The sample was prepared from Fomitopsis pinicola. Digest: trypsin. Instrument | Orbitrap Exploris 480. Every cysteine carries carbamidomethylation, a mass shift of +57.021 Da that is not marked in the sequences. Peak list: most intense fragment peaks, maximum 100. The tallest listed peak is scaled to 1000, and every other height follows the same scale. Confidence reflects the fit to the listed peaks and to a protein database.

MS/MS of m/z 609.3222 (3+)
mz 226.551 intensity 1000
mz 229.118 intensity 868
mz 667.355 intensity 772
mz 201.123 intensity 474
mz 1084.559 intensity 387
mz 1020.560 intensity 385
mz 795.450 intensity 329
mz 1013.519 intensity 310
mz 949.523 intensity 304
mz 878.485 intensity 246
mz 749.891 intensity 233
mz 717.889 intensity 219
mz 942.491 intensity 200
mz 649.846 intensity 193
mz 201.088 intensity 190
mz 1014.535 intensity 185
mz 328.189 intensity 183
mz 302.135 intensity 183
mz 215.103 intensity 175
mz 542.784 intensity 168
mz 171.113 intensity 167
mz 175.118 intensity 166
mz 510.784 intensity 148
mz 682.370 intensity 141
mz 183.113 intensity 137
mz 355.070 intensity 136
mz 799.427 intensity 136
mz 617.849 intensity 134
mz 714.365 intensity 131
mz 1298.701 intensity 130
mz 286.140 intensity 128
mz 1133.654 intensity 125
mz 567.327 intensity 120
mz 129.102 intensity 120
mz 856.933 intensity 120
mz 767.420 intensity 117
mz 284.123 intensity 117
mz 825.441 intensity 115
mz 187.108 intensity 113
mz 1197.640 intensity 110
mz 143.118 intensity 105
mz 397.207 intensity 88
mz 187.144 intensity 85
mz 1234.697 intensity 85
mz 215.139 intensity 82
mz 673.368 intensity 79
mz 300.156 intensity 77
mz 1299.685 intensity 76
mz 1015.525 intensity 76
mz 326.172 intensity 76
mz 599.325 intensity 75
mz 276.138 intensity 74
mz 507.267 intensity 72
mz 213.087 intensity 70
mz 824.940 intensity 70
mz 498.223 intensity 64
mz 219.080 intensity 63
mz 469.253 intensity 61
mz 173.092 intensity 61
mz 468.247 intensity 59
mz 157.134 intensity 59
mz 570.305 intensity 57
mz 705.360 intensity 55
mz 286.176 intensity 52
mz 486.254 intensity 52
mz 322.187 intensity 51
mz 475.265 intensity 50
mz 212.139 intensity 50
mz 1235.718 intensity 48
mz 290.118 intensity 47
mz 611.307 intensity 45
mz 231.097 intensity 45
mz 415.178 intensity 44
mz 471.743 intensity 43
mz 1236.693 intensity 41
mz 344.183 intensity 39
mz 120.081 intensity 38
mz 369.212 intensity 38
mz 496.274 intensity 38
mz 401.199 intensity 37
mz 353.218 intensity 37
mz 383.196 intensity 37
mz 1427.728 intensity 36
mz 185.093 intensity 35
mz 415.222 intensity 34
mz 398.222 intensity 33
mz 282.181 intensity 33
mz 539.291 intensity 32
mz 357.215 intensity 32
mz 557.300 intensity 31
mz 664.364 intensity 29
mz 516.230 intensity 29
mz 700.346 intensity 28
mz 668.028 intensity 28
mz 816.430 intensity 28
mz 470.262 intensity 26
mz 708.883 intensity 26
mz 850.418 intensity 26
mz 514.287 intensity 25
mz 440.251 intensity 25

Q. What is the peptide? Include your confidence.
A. IDVAETLAAM[Oxidation]KPTFFR
Estimated confidence: 99%

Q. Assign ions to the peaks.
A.
- 120.08: imm(F)
- 143.12: internal VA-CO
- 171.11: internal VA
- 173.09: internal AE-CO
- 175.12: y1
- 187.11: internal DV-CO
- 187.14: internal TL-CO
- 201.09: internal AE
- 201.12: a2
- 213.09: internal ET-H2O
- 215.10: internal DV
- 215.14: internal TL
- 219.08: internal AM[Oxidation]
- 229.12: b2
- 231.10: internal ET
- 276.14: internal M[Oxidation]K
- 284.12: internal AET-H2O
- 286.14: internal DVA
- 286.18: internal TLA
- 290.12: internal AAM[Oxidation]
- 300.16: internal VAE
- 302.14: internal AET
- 322.19: y2
- 326.17: internal ETL-H2O
- 328.19: b3
- 344.18: internal ETL
- 357.22: internal TLAA
- 398.22: y6++
- 469.25: y3
- 471.74: y7++
- 475.27: y8-CH4SO++
- 507.27: y8++
- 510.78: y9-CH4SO++
- 542.78: y9++
- 567.33: y10-CH4SO++
- 570.31: y4
- 599.33: y10++
- 611.31: b6-H2O
- 617.85: y11-CH4SO++
- 649.85: y11++
- 667.36: y5
- 682.37: y12-CH4SO++
- 705.36: y12-H2O++
- 714.37: y12++
- 717.89: y13-CH4SO++
- 749.89: y13++
- 767.42: y14-CH4SO++
- 795.45: y6
- 799.43: y14++
- 824.94: y15-CH4SO++
- 825.44: y15-CH4SO++ iso1
- 856.93: y15++
- 878.49: y7-CH4SO
- 942.49: y7
- 949.52: y8-CH4SO
- 1013.52: y8
- 1020.56: y9-CH4SO
- 1084.56: y9
- 1197.64: y10
- 1234.70: y11-CH4SO
- 1298.70: y11
- 1427.73: y12

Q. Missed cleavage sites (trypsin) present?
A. None.

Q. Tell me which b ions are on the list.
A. b2 and b3.